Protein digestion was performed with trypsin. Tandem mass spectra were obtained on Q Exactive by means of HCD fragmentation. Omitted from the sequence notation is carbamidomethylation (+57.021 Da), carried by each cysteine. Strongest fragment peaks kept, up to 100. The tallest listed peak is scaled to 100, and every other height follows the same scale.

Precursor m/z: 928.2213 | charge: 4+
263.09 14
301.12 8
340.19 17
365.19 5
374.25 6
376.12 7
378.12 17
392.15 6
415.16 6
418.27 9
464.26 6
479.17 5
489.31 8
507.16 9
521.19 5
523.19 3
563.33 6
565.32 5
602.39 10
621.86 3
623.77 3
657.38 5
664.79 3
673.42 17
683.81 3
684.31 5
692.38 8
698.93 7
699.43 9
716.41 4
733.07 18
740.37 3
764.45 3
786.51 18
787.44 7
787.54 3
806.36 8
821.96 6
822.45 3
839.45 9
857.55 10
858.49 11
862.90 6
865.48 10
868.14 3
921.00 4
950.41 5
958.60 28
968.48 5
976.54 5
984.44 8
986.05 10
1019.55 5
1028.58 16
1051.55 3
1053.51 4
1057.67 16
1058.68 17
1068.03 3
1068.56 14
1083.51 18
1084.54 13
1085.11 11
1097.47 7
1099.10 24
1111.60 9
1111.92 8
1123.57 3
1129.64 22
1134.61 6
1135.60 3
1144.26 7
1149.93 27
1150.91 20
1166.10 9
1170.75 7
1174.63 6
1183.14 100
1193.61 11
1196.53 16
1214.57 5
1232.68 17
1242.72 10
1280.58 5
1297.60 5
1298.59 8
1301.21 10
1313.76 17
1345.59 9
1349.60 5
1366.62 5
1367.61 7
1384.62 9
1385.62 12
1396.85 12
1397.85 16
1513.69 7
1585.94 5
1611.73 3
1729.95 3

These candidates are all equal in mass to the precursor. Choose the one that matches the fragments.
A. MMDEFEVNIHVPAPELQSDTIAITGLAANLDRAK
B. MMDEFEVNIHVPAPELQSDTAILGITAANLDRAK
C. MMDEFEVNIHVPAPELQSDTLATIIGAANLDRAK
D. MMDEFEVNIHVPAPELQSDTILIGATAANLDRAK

MMDEFEVNIHVPAPELQSDTIAITGLAANLDRAK, choice A. Counting the matched b and y ions gives 34 for A, 31 for B, 32 for C and 29 for D.

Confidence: 99%
Fragment ions: [(374.25, "y3 +RAK"), (716.41, "y6 +NLD"), (787.44, "y7 +A"), (858.49, "y8 +A"), (1028.58, "y10 +GL"), (1129.64, "y11 +T"), (565.32, "y11++"), (1242.72, "y12 +I"), (621.86, "y12++"), (1313.76, "y13 +A"), (657.38, "y13++"), (764.45, "y15++ +TI"), (821.96, "y16++ +D"), (1729.95, "y17 +S"), (865.48, "y17++"), (986.05, "y19++ +LQ"), (1099.10, "y21++ +PE"), (733.07, "y21+++"), (1134.61, "y22++ +A"), (1183.14, "y23++ +P"), (1232.68, "y24++ +V"), (1301.21, "y25++ +H"), (976.54, "y28+++ +VNI"), (1019.55, "y29+++ +E"), (1068.56, "y30+++ +F"), (1111.60, "y31+++ +E"), (1149.93, "y32+++ +D"), (1193.61, "y33+++ +M"), (263.09, "b2 +MM"), (378.12, "b3 +D"), (507.16, "b4 +E"), (623.77, "b10++"), (1345.59, "b11 +V"), (1513.69, "b13 +PA"), (921.00, "y18-NH3++"), (1174.63, "y23-NH3++"), (664.79, "b11-NH3++"), (479.17, "a4"), (340.19, "PEL internal"), (365.19, "NIH internal"), (376.12, "MDE internal"), (392.15, "DEF internal"), (464.26, "VNIH internal"), (521.19, "DEFE internal"), (523.19, "MDEF internal")]